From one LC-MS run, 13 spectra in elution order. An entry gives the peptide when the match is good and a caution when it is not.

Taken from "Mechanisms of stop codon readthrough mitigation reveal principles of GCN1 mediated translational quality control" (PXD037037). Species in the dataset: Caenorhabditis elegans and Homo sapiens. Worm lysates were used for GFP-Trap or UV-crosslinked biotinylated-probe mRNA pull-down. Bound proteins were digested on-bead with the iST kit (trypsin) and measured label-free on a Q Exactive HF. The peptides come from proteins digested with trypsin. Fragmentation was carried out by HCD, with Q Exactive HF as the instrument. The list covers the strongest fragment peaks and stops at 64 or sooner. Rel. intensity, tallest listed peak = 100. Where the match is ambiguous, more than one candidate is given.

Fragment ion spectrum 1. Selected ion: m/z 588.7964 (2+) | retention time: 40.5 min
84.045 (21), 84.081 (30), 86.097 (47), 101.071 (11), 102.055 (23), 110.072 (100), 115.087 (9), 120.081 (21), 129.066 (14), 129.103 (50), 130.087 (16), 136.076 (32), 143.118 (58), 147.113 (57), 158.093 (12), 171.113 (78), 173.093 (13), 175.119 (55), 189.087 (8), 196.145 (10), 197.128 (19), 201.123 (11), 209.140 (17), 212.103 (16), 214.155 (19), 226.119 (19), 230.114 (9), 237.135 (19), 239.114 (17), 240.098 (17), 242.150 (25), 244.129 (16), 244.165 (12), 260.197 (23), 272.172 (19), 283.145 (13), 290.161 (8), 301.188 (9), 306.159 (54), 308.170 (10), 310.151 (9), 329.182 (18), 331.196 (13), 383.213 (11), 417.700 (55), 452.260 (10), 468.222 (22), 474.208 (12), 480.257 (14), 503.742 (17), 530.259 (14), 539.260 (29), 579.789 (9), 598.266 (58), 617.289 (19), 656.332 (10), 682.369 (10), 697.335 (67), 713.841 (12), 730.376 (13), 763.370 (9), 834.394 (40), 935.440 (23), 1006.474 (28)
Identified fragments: immonium E-H2O at 84.045, immonium E at 102.055, immonium H at 110.072, immonium Y at 136.076, a2 at 143.118, y1-NH3 at 158.093, b2 at 171.113, internal AT at 173.093, y1 at 175.119, internal HV-CO at 209.140, a3 at 214.155, internal AAT-H2O at 226.119, internal HV at 237.135, internal TH at 239.114, b3 at 242.150, internal AAT at 244.129, y2 at 306.159, internal ATH at 310.151, y6++ at 417.700, a5 at 452.260, y7++ at 468.222, b5 at 480.257, y8++ at 503.742, y9-H2O++ at 530.259, y9++ at 539.260, prec-H2O++ at 579.789, y4 at 598.266, y5 at 697.335, y6 at 834.394, y7 at 935.440, y8 at 1006.474
ID: VAATHVYEMR (secure)
Error: +2.1 ppm
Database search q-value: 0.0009

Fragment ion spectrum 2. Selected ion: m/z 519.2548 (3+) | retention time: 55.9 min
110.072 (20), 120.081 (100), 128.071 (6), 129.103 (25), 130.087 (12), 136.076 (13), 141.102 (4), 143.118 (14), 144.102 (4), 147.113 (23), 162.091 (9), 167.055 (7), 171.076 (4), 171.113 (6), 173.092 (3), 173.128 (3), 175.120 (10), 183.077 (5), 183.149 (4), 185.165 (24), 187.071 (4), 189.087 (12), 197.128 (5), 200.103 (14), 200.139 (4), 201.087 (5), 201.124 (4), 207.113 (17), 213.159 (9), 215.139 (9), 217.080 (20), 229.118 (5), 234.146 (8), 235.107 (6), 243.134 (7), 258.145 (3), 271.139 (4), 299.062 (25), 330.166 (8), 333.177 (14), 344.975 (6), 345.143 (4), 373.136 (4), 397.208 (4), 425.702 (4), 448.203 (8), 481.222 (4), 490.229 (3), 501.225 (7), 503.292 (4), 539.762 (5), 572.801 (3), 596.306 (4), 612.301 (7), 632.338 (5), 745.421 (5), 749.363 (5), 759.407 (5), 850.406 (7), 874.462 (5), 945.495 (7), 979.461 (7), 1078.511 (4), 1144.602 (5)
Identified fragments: immonium H at 110.072, immonium F at 120.081, y1-H2O at 129.103, y1-NH3 at 130.087, immonium Y at 136.076, y1 at 147.113, internal LV-CO at 185.165, internal SE-CO at 189.087, internal VE-CO at 201.124, a2 at 207.113, internal LV at 213.159, internal EL-CO at 215.139, internal SE at 217.080, internal VE at 229.118, y2 at 234.146, b2 at 235.107, internal EL at 243.134, internal SEL at 330.166, y3 at 397.208, y7++ at 425.702, y8-H2O++ at 481.222, y8++ at 490.229, y9++ at 539.762, y10++ at 596.306, y5 at 612.301, y6 at 749.363, y7 at 850.406, y8 at 979.461, y9 at 1078.511
ID: FSELVETHSQYSK as its M+1 isotope (secure)
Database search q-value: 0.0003
Protein match: Cubilin homolog (cubn-1, Q20911)
Residues: 2407-2419
Taxon: Caenorhabditis elegans

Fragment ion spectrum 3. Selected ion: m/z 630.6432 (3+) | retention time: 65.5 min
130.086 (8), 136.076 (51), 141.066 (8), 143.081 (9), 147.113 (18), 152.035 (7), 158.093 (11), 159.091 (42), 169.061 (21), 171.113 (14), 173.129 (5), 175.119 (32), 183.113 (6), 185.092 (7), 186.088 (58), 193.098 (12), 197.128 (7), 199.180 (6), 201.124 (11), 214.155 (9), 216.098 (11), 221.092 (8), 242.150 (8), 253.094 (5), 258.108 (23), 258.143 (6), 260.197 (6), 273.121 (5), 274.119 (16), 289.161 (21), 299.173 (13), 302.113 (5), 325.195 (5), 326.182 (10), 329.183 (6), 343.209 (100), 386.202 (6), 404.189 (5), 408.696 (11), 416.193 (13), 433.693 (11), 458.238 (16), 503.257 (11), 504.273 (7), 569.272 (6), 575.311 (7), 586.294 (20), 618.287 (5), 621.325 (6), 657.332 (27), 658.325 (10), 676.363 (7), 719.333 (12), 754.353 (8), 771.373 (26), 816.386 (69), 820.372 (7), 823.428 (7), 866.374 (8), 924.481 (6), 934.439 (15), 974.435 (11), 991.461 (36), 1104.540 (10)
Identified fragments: y1-NH3 at 158.093, y1 at 175.119, b7++ at 433.693, y4 at 504.273, y5 at 575.311, y6 at 676.363, b6-H2O at 719.333, y13-NH3++ at 754.353, y7 at 823.428, b7 at 866.374, y8 at 924.481
ID: AHREDQEVTFTAEISR as its M+1 isotope (probable)
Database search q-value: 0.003
Protein match: FYVE-type domain-containing protein (rabn-5, Q19088)
Residues: 222-237
Taxon: Caenorhabditis elegans

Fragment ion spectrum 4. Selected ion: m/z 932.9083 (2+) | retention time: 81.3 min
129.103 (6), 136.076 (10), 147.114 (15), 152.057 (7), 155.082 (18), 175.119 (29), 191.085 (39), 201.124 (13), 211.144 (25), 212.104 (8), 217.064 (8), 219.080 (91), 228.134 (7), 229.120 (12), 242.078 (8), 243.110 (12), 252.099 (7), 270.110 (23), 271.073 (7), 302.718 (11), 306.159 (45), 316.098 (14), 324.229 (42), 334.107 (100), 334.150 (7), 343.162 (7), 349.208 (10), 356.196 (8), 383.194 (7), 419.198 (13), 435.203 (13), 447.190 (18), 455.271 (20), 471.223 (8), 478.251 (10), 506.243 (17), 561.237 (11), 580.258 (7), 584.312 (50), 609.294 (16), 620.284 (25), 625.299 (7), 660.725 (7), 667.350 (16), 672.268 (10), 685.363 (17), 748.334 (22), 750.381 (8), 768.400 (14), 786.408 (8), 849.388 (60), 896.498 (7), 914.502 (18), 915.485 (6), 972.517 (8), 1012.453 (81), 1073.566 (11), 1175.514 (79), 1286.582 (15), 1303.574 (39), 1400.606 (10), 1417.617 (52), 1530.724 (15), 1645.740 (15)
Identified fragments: immonium Y at 136.076, b2-CH4SO at 155.082, y1 at 175.119, a2 at 191.085, internal DL-CO at 201.124, b2 at 219.080, internal LN at 228.134, internal DL at 229.120, internal NQ at 243.110, b3-CH4SO at 270.110, y2 at 306.159, b3-H2O at 316.098, b3 at 334.107, internal DLN at 343.162, internal LNQ at 356.196, b4-CH4SO at 383.194, a4 at 419.198, y3 at 435.203, b4 at 447.190, internal DLNQ at 471.223, y4 at 506.243, b5 at 561.237, y5 at 620.284, b6-CH4SO at 625.299, b6-NH3 at 672.268, y6 at 748.334, y7 at 849.388, y8 at 1012.453, y9 at 1175.514, y10 at 1303.574, y11-NH3 at 1400.606, y11 at 1417.617, y13 at 1645.740
ID: M[Oxidation]ADLNQYYTQNAEMR as its M+1 isotope (secure)
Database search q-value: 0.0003
Protein match: Proteasome subunit alpha type-6 (pas-1, O17586)
Residues: 118-132
Taxon: Caenorhabditis elegans

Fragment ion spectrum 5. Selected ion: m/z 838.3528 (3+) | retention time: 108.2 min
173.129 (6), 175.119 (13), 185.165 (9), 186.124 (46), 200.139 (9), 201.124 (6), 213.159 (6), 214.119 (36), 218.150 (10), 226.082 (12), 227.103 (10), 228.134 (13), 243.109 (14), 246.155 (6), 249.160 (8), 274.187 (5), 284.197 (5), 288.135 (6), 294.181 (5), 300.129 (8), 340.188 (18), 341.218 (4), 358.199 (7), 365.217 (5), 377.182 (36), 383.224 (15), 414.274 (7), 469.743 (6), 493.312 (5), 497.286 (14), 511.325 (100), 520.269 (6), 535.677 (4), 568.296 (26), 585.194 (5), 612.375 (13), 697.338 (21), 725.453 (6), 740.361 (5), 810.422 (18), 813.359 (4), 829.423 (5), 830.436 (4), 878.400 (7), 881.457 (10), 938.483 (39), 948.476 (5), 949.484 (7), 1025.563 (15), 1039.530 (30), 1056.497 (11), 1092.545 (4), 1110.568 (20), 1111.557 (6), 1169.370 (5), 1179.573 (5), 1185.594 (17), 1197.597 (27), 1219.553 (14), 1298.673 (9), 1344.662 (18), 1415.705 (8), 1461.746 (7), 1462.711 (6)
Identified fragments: no assignments
ID: no confident match

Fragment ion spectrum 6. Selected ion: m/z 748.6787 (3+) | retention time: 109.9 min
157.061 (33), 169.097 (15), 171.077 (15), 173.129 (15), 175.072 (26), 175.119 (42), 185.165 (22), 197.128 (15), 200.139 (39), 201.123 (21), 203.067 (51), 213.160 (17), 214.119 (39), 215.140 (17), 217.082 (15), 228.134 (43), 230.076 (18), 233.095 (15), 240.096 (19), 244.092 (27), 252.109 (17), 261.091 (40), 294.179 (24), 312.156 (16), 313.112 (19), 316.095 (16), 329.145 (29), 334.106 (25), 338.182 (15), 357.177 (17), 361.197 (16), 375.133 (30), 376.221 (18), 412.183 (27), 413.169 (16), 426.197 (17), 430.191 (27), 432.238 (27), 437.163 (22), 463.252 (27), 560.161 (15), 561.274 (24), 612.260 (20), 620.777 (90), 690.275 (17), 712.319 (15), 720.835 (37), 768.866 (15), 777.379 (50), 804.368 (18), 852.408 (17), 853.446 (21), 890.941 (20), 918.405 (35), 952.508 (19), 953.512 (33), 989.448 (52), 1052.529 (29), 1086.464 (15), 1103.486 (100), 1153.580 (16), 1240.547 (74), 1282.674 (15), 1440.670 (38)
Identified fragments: internal IS-CO at 173.129, a2 at 175.072, y1 at 175.119, internal NI-CO at 200.139, internal IS at 201.123, b2 at 203.067, internal NI at 228.134, internal ME-CO at 233.095, internal EN at 244.092, internal HN at 252.109, internal ME at 261.091, b3-H2O at 316.095, b3 at 334.106, internal SIH at 338.182, internal ENI at 357.177, y2 at 361.197, internal MEN at 375.133, y3 at 432.238, b5-NH3 at 560.161, y4 at 561.274, y10-NH3++ at 612.260, y10++ at 620.777, b6 at 690.275, y12-NH3++ at 712.319, y12++ at 720.835, y13-NH3++ at 768.866, y13++ at 777.379, y6 at 804.368, y15++ at 890.941, y7 at 918.405, y8 at 989.448, y9-NH3 at 1086.464, y9 at 1103.486, y10 at 1240.547, y12 at 1440.670
ID: SDMENIISIHNANNEEAWR as its M+1 isotope (secure)
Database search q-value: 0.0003
Protein match: Probable holocytochrome-c-type synthase (cchl-1, P53703)
Residues: 134-152
Taxon: Caenorhabditis elegans

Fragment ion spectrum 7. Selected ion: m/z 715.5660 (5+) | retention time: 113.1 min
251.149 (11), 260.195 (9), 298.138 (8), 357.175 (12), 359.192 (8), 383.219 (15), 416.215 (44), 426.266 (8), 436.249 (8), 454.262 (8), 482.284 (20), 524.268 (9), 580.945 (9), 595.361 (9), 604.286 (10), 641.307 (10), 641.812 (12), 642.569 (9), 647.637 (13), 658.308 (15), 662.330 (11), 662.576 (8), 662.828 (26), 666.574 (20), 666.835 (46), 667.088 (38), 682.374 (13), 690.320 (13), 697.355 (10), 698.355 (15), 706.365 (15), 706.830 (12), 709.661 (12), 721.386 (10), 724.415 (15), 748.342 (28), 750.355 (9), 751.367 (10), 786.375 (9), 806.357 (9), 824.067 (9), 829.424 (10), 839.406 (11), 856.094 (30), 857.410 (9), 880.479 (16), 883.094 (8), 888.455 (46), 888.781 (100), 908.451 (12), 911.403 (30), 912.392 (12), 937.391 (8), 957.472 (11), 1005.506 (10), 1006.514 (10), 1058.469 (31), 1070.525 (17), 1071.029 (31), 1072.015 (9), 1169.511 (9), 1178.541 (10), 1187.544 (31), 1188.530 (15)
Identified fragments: y3 at 383.219, a5 at 426.266, b5-H2O at 436.249, b5 at 454.262, y4 at 482.284, internal PPLSE at 524.268, y5 at 595.361, b7 at 682.374, y6 at 724.415, y14++ at 839.406, y22+++ at 856.094, a9 at 880.479, b24+++ at 883.094, y23+++ at 888.455, y23+++ isotope at 888.781, b9 at 908.451, y16++ at 957.472, b10 at 1005.506, b10 isotope at 1006.514, y18++ at 1070.525, y18++ isotope at 1071.029, y20++ at 1178.541
ID: GPSLVVEPEPPLSEPEHVEREPQNAEEIVAHR as its M+3 isotope (probable)
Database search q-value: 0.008
Protein match: Membralin (CELE_Y59C2A.2, A0A7R9XMY7)
Residues: 603-634
Taxon: Caenorhabditis elegans

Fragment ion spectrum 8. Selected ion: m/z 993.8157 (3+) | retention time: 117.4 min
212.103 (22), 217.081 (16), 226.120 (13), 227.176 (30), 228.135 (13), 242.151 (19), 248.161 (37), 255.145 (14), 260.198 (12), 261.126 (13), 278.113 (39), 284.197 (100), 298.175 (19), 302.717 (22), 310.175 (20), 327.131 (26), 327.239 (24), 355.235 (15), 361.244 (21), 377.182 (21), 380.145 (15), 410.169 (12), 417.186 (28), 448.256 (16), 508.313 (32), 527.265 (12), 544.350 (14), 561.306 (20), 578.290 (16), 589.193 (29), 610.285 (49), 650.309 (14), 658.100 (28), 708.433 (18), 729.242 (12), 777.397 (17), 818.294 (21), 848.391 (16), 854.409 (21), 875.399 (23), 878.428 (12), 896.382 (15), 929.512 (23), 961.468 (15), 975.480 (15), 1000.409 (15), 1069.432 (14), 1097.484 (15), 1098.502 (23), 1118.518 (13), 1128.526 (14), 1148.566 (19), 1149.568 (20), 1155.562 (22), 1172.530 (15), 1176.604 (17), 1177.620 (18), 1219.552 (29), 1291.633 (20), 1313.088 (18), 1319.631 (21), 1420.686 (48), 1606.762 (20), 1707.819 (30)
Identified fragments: internal GAP at 226.120, b2 at 227.176, internal IGA at 242.151, y2 at 248.161, b3 at 284.197, internal PND at 327.131, a4 at 327.239, b4 at 355.235, y3 at 361.244, y4 at 508.313, internal PNDM[Oxidation]D at 589.193, y6 at 708.433, y15++ at 854.409, b12 at 1172.530, y11 at 1319.631, y12 at 1420.686, y14 at 1606.762, y15 at 1707.819
ID: IIGAPNDM[Oxidation]DGTAVTSVTC[Carbamidomethyl]GEQHTVFLTK as its M+1 isotope (favoured); alternatively IIGAP[Oxidation]NDMDGTAVTSVTC[Carbamidomethyl]GEQHTVFLTK as its M+1 isotope (outside chance)
Protein match: HECT domain-containing protein (herc-1, Q9BL11)
Residues: 31-58
Taxon: Caenorhabditis elegans

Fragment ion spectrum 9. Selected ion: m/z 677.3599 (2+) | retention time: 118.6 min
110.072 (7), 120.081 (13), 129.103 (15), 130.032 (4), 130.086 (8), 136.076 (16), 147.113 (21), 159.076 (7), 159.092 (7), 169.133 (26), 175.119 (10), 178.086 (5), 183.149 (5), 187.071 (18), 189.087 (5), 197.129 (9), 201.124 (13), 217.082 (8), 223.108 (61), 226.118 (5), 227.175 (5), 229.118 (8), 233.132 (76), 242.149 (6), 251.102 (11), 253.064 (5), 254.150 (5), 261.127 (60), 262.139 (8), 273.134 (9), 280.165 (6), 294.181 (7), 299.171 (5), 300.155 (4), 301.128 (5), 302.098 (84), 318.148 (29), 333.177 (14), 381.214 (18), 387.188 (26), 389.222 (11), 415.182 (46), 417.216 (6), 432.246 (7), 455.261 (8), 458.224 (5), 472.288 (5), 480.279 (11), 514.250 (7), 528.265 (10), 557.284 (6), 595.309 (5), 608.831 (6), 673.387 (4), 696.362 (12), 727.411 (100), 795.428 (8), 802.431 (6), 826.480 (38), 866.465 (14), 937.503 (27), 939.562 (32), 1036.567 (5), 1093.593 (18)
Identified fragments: immonium F at 120.081, y1-H2O at 129.103, y1-NH3 at 130.086, y1 at 147.113, b2-CH4SO at 197.129, a2 at 233.132, internal VAA at 242.149, b3-CH4SO at 254.150, b2 at 261.127, y2 at 294.181, internal GVAA at 299.171, b3 at 318.148, y3 at 381.214, internal AVTD at 387.188, a4 at 389.222, b4 at 417.216, y4 at 480.279, y5 at 595.309, y6 at 696.362, y7 at 795.428, y8 at 866.465, y9 at 937.503, y10 at 1036.567, y11 at 1093.593
ID: M[Oxidation]LGVAAVTDVSFK (secure)
Error: +3.1 ppm
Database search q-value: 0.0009
Protein match: Large ribosomal subunit protein uL10 (rplp-0, Q93572)
Residues: 248-260
Taxon: Caenorhabditis elegans

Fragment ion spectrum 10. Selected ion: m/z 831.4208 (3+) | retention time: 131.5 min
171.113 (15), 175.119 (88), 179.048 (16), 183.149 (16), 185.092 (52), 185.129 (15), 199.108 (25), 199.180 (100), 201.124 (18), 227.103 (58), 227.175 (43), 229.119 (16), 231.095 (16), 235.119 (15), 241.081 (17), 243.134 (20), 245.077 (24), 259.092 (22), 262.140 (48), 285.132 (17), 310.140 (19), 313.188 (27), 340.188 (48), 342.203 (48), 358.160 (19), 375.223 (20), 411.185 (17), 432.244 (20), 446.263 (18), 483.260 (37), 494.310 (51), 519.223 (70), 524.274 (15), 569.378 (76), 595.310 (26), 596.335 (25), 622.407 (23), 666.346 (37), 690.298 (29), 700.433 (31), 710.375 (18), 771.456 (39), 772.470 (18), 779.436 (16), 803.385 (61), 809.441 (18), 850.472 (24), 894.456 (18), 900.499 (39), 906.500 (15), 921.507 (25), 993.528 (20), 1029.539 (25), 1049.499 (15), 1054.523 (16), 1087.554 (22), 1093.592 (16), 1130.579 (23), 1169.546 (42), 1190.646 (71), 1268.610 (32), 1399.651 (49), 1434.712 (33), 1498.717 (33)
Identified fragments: b2 at 185.092, b4 at 411.185, y4 at 494.310, b5 at 524.274, y5 at 622.407, b8 at 894.456, b9 at 993.528, y9 at 1054.523, y10 at 1169.546, y11 at 1268.610, y12 at 1399.651, y13 at 1498.717
ID: SPPELIEQVVMVDDDSDKPHLK as its M+1 isotope (secure)
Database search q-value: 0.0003
Protein match: Probable N-acetylgalactosaminyltransferase 7 (gly-7, O61397)
Residues: 183-204
Taxon: Caenorhabditis elegans

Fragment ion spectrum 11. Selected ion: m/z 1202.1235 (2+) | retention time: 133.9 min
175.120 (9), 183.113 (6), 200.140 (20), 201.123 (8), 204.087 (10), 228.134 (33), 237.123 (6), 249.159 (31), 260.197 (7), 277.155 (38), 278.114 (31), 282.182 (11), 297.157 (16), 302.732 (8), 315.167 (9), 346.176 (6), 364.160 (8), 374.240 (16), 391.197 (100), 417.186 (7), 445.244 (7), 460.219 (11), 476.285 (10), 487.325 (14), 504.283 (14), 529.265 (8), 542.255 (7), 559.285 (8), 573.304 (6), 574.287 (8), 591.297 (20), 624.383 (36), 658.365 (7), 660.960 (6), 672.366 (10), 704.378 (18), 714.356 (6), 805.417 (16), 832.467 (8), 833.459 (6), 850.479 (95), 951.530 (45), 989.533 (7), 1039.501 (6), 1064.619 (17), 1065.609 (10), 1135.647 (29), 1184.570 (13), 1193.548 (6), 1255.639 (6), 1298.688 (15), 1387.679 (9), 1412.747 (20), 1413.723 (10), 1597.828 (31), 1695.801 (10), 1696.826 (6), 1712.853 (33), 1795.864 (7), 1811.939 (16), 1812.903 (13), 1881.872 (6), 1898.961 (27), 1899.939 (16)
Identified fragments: internal LS-H2O at 183.113, internal NL-CO at 200.140, internal LS at 201.123, internal NL at 228.134, a2 at 249.159, y2 at 260.197, b2 at 277.155, internal YN at 278.114, internal NLS-H2O at 297.157, internal NLS at 315.167, internal PEH at 364.160, y3 at 374.240, b3 at 391.197, a4 at 476.285, y4 at 487.325, b4 at 504.283, b5-H2O at 573.304, b5-NH3 at 574.287, y5 at 624.383, b6-H2O at 672.366, internal PEHLNI at 704.378, b7 at 805.417, y7-H2O at 832.467, y7-NH3 at 833.459, y7 at 850.479, y8 at 951.530, y9 at 1064.619, y10 at 1135.647, y12 at 1412.747, y14 at 1597.828, y15 at 1712.853, y16 at 1811.939, y17 at 1898.961
ID: LYNLSVDGQNYALTPEHLNIK as its M+1 isotope (secure)
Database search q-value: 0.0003
Protein match: Glycine--tRNA ligase (gars-1, Q10039)
Residues: 549-569
Taxon: Caenorhabditis elegans

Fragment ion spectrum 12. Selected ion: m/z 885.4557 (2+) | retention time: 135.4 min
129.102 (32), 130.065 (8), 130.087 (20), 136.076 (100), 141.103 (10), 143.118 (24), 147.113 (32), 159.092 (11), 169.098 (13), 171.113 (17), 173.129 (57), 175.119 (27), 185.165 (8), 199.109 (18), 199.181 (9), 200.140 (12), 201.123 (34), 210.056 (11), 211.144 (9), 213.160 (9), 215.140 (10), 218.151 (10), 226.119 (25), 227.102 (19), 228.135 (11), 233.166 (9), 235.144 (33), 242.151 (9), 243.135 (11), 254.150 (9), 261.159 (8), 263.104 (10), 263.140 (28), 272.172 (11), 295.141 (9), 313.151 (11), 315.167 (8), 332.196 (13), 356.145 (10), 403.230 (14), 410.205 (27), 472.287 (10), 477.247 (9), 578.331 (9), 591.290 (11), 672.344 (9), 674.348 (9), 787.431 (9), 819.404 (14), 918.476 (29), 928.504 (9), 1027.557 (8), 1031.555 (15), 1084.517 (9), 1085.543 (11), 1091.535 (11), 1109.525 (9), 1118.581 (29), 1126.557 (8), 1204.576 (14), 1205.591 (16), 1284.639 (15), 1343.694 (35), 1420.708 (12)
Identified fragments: immonium Y at 136.076, y1 at 175.119, a2 at 235.144, b2 at 263.140, y2 at 272.172, internal PQS-H2O at 295.141, internal PQS at 313.151, y4 at 472.287, y12++ at 672.344, y6 at 674.348, y7 at 787.431, y8 at 918.476, y9 at 1031.555, y10 at 1118.581, y12 at 1343.694
ID: VYYPQSIMLSDVTPR as its M+1 isotope (secure)
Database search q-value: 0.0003
Protein match: Egalitarian protein homolog (egal-1, Q17902)
Residues: 430-444
Taxon: Caenorhabditis elegans

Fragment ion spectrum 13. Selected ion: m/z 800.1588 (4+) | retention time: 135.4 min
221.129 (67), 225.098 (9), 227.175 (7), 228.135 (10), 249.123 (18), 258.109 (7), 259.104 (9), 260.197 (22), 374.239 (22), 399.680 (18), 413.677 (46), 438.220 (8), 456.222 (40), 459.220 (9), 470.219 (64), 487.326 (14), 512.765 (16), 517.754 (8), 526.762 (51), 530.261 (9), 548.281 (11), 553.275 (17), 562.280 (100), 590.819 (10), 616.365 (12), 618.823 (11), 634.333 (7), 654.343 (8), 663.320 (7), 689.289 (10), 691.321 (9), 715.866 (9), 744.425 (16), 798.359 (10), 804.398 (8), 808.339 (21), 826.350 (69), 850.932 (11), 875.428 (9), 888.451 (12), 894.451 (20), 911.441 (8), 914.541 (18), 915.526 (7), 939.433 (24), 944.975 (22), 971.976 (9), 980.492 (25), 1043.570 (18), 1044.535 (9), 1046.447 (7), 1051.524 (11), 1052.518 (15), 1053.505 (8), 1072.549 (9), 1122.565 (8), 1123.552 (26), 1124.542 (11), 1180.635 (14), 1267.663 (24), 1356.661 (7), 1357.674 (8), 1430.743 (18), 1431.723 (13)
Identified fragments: a2 at 221.129, internal HS at 225.098, internal IL at 227.175, internal VQ at 228.135, b2 at 249.123, internal QE at 258.109, internal SGN at 259.104, y2 at 260.197, y3 at 374.239, b7++ at 413.677, b8++ at 470.219, y4 at 487.326, b9-H2O++ at 517.754, b9++ at 526.762, b10-H2O++ at 553.275, b10++ at 562.280, y10++ at 590.819, y5 at 616.365, b11++ at 618.823, y11++ at 634.333, b12++ at 654.343, b6 at 689.289, y12++ at 715.866, y6 at 744.425, a7 at 798.359, b7-H2O at 808.339, b7 at 826.350, y15++ at 850.932, y16++ at 894.451, a8 at 911.441, y8 at 914.541, b8 at 939.433, y17++ at 944.975, y18-NH3++ at 971.976, y18++ at 980.492, y9 at 1043.570, b9 at 1052.518, y20++ at 1072.549, b10 at 1123.552, y10 at 1180.635, y11 at 1267.663, y12 at 1430.743
ID: TFTDHSHILAIATSGNVYSHEAVQELNLK as its M+2 isotope (secure)
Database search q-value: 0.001
Protein match: Peptidyl-prolyl cis-trans isomerase 4 (cyn-4, P52012)
Residues: 112-140
Taxon: Caenorhabditis elegans